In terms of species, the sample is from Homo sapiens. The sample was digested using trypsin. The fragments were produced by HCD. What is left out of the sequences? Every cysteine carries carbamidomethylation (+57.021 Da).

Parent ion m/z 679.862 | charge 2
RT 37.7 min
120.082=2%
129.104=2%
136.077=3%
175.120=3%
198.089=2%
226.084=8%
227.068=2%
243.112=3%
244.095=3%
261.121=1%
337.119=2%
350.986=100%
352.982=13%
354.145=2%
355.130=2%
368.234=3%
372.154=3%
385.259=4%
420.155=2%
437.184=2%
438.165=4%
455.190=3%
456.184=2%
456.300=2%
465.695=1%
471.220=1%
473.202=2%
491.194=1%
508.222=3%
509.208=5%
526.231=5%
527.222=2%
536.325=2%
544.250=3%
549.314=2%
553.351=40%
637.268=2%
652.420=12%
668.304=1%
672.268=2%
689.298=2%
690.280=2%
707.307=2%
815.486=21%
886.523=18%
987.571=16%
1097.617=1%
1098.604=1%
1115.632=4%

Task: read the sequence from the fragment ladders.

The precursor's neutral mass is 1357.709 Da, given m/z 679.862 and charge 2+.

The y ions, taken from the C-terminus, build up from water plus a proton (19.018):
y1 175.120: +156.102 = R
y3 385.259: +210.139 = a mass that would fit L/I + P
y4 456.300: +71.041 = A
y5 553.351: +97.051 = P
y6 652.420: +99.069 = V
y7 815.486: +163.066 = Y
y8 886.523: +71.037 = A
y9 987.571: +101.048 = T
y10 1115.632: +128.061 = Q
Step from the final y ion to the whole peptide (MH+): 243.08 = a mass that would fit D + Q, or E + N, or G + W

b series, N-terminal end first, starting from the mass of a proton (1.007):
b2 244.095: +243.088 = a mass that would fit D + Q, or E + N, or G + W
b3 372.154: +128.059 = Q
b4 473.202: +101.048 = T
b6 707.307: +234.105 = a mass that would fit A + Y, or F + S, or H + P

That gives <243.088>QTAYVPA<210.139>R; these steps do not settle the rest.

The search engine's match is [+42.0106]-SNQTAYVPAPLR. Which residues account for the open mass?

- [+42.0106]-SN: calculated 243.086, observed 243.088
- PL: calculated 210.137, observed 210.139
The peptide's calculated mass is 1357.699 Da.

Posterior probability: 99%
Fragment matches:
| m/z | ion |
|---|---|
| 136.077 | imm. Y |
| 175.120 | y1 |
| 226.084 | b2-H2O |
| 227.068 | b2-NH3 |
| 243.112 | internal NQ |
| 244.095 | b2 |
| 354.145 | b3-H2O |
| 355.130 | b3-NH3 |
| 368.234 | y3-NH3 |
| 372.154 | b3 |
| 385.259 | y3 |
| 455.190 | b4-H2O |
| 456.300 | y4 |
| 473.202 | b4 |
| 526.231 | b5-H2O |
| 536.325 | y5-NH3 |
| 549.314 | y10-H2O++ |
| 553.351 | y5 |
| 652.420 | y6 |
| 689.298 | b6-H2O |
| 690.280 | b6-NH3 |
| 707.307 | b6 |
| 815.486 | y7 |
| 886.523 | y8 |
| 987.571 | y9 |
| 1097.617 | y10-H2O |
| 1098.604 | y10-NH3 |
| 1115.632 | y10 |